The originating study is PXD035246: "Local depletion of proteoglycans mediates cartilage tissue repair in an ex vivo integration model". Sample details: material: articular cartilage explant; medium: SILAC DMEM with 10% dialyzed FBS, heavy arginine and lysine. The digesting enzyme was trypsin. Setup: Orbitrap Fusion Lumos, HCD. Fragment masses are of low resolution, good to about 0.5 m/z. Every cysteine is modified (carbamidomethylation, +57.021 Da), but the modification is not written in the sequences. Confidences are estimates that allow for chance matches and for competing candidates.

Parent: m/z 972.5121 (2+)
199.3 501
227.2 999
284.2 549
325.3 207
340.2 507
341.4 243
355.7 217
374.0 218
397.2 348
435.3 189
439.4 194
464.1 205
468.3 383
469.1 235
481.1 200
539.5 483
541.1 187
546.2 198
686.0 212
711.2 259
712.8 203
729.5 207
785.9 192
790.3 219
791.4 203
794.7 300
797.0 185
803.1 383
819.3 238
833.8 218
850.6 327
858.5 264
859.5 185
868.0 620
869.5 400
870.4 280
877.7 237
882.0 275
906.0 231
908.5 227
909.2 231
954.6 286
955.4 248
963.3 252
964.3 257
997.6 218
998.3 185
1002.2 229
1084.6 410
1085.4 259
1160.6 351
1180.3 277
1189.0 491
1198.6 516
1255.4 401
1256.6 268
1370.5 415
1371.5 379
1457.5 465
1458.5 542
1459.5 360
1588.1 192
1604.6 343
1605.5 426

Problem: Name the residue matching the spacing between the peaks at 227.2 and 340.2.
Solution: The difference is 113.0, which corresponds to leucine or isoleucine (L/I), residue mass 113.1.

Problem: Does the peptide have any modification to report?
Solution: Yes, the following: a heavy SILAC label on K19.

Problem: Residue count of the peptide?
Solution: 19 amino acid residues.

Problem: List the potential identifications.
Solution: {"LLLFSDGNSQGTTAAAIEK[+8.0142]": "very high"}

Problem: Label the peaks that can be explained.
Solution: 199.3 -> a2, 227.2 -> b2, 284.2 -> y2, 340.2 -> b3, 397.2 -> y3, 435.3 -> y9^2, 468.3 -> y4, 539.5 -> y5, 686.0 -> y14^2, 729.5 -> y15^2, 803.1 -> y16^2, 869.5 -> y9, 870.4 -> y9 13C, 963.3 -> parent-18^2, 997.6 -> y10, 1084.6 -> y11, 1085.4 -> y11 13C, 1198.6 -> y12, 1255.4 -> y13, 1256.6 -> y13 13C, 1370.5 -> y14, 1371.5 -> y14 13C, 1457.5 -> y15, 1604.6 -> y16, 1605.5 -> y16 13C

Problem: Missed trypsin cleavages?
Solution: No missed sites.

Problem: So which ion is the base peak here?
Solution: For m/z 227.2, the assignment is b2: the first 2 residues (LL), charge 1+.

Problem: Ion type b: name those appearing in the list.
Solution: b2 and b3.

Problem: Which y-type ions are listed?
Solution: y2, y3, y4, y5, y9, y10, y11, y12, y13, y14, y15 and y16.